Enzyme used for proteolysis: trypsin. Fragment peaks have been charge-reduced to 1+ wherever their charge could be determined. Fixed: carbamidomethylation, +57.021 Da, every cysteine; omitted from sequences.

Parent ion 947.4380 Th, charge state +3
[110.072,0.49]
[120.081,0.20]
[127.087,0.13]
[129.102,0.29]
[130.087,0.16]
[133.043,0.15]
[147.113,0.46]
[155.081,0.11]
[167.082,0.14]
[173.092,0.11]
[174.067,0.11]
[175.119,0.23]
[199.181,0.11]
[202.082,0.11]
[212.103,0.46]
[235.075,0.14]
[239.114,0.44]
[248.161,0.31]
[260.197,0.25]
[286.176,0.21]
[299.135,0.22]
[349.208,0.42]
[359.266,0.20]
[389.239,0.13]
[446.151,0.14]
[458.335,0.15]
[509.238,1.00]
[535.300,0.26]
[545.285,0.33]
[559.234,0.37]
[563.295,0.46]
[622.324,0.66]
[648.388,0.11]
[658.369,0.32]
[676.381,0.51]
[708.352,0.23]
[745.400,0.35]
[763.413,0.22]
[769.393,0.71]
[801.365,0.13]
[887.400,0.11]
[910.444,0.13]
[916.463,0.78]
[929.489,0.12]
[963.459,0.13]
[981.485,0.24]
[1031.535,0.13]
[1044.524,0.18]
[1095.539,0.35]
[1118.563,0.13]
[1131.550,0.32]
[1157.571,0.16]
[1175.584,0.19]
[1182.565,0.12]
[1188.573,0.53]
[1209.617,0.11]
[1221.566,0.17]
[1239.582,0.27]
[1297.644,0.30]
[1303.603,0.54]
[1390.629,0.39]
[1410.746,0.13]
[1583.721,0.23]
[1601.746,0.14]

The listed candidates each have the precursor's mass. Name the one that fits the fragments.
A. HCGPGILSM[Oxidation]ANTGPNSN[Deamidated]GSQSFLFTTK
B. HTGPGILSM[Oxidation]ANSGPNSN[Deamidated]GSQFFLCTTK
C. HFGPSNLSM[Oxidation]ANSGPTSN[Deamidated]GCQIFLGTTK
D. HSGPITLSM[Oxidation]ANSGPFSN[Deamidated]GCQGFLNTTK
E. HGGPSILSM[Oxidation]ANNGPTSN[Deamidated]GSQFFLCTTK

Choice B, HTGPGILSM[Oxidation]ANSGPNSN[Deamidated]GSQFFLCTTK. For the b and y ions, the match counts are 3 for A, 23 for B, 5 for C, 3 for D and 12 for E.

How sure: 98%
Peaks accounted for:
509.238 y4
916.463 y7
769.393 y6
622.324 y5
1303.603 y11
1188.573 y10
676.381 b7
110.072 immonium H
147.113 y1
212.103 int. PN
563.295 b6
239.114 b2
349.208 y3
1390.629 y12
1095.539 b11
745.400 b8-H2O
545.285 b6-H2O
1131.550 y9
658.369 b7-H2O
248.161 y2
129.102 y1-H2O
1239.582 b13
535.300 a6
981.485 b10
1583.721 y14-H2O
763.413 b8
299.135 int. PNS
120.081 immonium F
1175.584 b13-CH4SO
1044.524 y8
1221.566 b13-H2O
130.087 y1-NH3
133.043 immonium C(cam)
1601.746 y14
235.075 int. SM[Oxidation]
910.444 b9
127.087 int. GP-CO
1031.535 b11-CH4SO
801.365 y14++
1118.563 b12-CH4SO
1182.565 b12
202.082 int. NS
155.081 int. GP
648.388 a7